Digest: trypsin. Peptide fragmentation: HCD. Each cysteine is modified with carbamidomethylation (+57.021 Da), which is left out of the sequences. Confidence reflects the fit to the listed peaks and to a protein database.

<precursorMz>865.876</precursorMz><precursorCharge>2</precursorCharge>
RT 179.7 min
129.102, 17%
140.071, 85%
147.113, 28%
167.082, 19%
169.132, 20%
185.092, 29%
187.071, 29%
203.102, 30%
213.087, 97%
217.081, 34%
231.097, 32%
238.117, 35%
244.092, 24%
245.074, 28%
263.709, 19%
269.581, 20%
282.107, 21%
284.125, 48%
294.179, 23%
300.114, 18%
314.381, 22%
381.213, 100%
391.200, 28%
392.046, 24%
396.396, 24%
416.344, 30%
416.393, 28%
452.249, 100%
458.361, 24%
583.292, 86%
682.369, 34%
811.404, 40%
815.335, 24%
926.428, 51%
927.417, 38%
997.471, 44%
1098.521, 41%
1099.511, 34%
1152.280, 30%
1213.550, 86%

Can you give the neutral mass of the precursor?
Computed: 1729.737 Da. Method: (m/z − 1.00728) × 2.

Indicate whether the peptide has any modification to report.
Yes: deamidation on Q10.

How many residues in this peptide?
Number of residues: 16.

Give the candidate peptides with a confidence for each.
ETADTDTADQ(deam)VMASFK [near certain, 99%]

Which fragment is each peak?
y1-H2O+ 129.102
y1+ 147.113
internal-AD 187.071
a2+ 203.102
b2-H2O+ 213.087
internal-DT 217.081
b2+ 231.097
b3-H2O+ 284.125
y2+ 294.179
y3+ 381.213
y4+ 452.249
y5+ 583.292
y6+ 682.369
y7+ 811.404
y8+ 926.428
y9+ 997.471
y10+ 1098.521
y11+ 1213.550

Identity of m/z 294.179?
The signal at m/z 294.179 is annotated y2+: the last 2 residues (FK), charge 1+.

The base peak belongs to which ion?
For m/z 452.249, the assignment is y4+: the last 4 residues (ASFK), charge 1+.

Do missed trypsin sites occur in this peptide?
Missed cleavages: none.

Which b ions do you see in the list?
b2.